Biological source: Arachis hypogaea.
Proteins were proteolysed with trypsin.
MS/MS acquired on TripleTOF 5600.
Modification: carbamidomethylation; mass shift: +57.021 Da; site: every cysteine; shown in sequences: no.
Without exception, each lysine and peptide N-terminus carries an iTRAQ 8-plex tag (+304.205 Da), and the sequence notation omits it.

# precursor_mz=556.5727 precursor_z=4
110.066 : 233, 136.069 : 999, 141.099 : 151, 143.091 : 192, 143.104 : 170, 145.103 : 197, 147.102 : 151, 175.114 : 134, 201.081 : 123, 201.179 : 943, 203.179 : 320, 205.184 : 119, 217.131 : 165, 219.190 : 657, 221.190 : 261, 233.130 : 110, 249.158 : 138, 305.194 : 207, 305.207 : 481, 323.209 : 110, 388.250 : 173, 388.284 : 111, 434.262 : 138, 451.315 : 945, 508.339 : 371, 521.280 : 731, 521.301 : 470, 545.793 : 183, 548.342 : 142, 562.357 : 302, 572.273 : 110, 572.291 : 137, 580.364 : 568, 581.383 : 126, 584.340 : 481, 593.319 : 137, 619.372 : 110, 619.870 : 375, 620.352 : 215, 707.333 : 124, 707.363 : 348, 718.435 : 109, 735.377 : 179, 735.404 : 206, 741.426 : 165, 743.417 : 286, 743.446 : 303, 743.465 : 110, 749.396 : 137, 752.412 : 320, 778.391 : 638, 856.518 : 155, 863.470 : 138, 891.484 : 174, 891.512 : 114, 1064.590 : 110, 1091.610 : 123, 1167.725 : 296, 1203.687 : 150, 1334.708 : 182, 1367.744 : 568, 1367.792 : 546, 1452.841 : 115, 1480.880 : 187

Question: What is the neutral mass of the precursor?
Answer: Take the m/z, subtract 1.00728, multiply what remains by 4, and you get 2222.262 Da.

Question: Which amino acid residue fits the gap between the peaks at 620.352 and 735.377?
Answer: A difference of 115.025 is observed; it matches aspartate (D), residue mass 115.027.

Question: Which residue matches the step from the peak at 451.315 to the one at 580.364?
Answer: Here the gap is 129.049, a match for glutamate (E) with its residue mass of 129.043.

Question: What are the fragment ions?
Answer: y1 +K at 451.315, y2 +E at 580.364, y3 +Y at 743.417, y4 +L at 856.518, b2 +TD at 521.280, b3 +V at 620.352, b4 +D at 735.377, b5++ +K at 584.340, b6++ +A at 619.870, b7 +E at 1367.744, y2-H2O at 562.357, internal DKA at 619.372, internal VDKA at 718.435

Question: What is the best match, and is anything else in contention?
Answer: TDVDKAELYEK 99%

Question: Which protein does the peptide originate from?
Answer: Signal recognition particle subunit SRP72 (Ahy_A03g010195, A0A445DLY7), residues 506 to 516; the same sequence is also encoded elsewhere (other genes: 3).

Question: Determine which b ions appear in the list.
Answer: b2, b3, b4, b5, b6 and b7.